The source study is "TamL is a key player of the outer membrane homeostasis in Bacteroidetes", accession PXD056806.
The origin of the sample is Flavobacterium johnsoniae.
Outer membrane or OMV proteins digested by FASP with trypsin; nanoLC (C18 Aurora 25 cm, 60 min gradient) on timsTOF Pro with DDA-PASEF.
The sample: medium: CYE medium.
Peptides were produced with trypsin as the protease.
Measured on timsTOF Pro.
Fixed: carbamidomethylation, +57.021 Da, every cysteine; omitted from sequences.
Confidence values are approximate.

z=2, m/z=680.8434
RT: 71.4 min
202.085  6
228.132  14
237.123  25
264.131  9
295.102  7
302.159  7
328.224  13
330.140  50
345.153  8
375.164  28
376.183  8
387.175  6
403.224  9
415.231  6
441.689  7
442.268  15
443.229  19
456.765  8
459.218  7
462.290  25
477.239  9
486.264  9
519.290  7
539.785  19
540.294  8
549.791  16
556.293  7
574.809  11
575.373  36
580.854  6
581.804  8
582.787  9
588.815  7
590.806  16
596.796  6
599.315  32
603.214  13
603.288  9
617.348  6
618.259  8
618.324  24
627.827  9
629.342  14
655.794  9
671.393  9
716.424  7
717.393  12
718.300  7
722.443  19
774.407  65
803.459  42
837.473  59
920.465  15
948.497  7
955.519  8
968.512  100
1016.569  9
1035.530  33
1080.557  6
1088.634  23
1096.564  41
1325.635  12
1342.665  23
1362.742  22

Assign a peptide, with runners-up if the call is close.
1. YTQMDFLTTIK [99%]

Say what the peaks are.
- 462.290: y4
- 575.373: y5 +L
- 722.443: y6 +F
- 837.473: y7 +D
- 968.512: y8 +M
- 1096.564: y9 +Q
- 599.315: y10++ +T
- 539.785: y9-H2O++
- 590.806: y10-NH3++
- 375.164: b3-H2O
- 237.123: a2
- 376.183: int. DFL

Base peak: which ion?
m/z 968.512, ion y8, the last 8 residues (MDFLTTIK), charge 1+.

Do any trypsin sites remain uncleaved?
Zero.

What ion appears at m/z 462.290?
For m/z 462.290, the assignment is y4: the last 4 residues (TTIK), charge 1+.

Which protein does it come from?
Tetratricopeptide repeat protein (BKM63_04500, A0A1J7BXW9), residues 624 to 634; it is shared, with other genes numbering 1.